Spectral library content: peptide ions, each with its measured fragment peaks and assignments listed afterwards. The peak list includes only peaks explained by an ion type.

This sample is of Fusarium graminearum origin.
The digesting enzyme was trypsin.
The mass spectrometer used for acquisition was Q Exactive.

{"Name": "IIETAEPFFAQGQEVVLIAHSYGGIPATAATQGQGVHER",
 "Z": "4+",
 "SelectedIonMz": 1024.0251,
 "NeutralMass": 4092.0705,
 "data": [[284.1242,105,"ETA-18 internal"],[302.1351,151,"ETA internal"],[356.2161,107,"b_3"],[392.1980,220,"PFF internal"],[415.2181,152,"IETA internal"],[431.1778,118,"ETAE internal"],[441.2200,119,"y_3"],[463.2374,168,"PFFA internal"],[510.2935,131,"b_5-18"],[528.3029,113,"b_5"],[591.2920,120,"PFFAQ internal"],[597.3063,102,"y_5"],[657.3434,135,"b_6"],[703.3474,126,"y_21^3+"],[711.8580,300,"y_14^2+"],[782.3907,311,"y_7"],[910.4520,146,"y_8"],[1011.5063,259,"y_9"],[1018.9931,116,"y_20^2+"],[1054.5183,142,"y_21^2+"],[1082.5394,218,"y_10"],[1146.2585,113,"y_33^3+"],[1146.5891,391,"y_33^3+ isotope"],[1153.5685,134,"y_11"],[1217.1353,122,"y_24^2+"],[1254.6165,135,"y_12"],[1331.2014,75,"y_26^2+"],[1331.7018,158,"y_26^2+ isotope"],[1405.6873,69,"y_14-17"],[1422.7168,999,"y_14"],[1479.2562,91,"y_29-17^2+"],[1523.2987,97,"y_30^2+"],[1535.7928,74,"y_15"],[1596.8224,128,"y_31^2+"],[1649.8411,141,"y_17"],[2108.0430,77,"y_21"]]}
Match confidence: confident

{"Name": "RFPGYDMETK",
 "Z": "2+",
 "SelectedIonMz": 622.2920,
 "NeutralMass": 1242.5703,
 "data": [[102.0557,183,"E immonium"],[104.0536,203,"M immonium"],[112.0873,65,"R-17 immonium"],[120.0813,98,"F immonium"],[129.1028,602,"y_1-18"],[130.0868,330,"y_1-17"],[136.0758,89,"Y immonium"],[147.1133,527,"y_1"],[155.0820,58,"PG internal"],[230.1508,188,"y_2-18"],[233.0959,58,"ME-28 internal"],[248.1612,776,"y_2"],[261.0911,54,"ME internal"],[304.1774,126,"b_2"],[359.1944,125,"y_3-18"],[433.1721,99,"PGYD internal"],[458.2549,53,"b_4"],[508.2466,164,"y_4"],[604.2854,55,"b_5-17"],[613.2877,172,"prec-18^2+"],[719.3131,96,"b_6-17"],[736.3436,999,"b_6"],[867.3764,280,"b_7"],[940.4120,77,"y_8"],[968.4302,391,"a_8"],[996.4277,730,"b_8"],[1069.4877,145,"a_9"],[1097.4764,113,"b_9"]]}
Match confidence: confident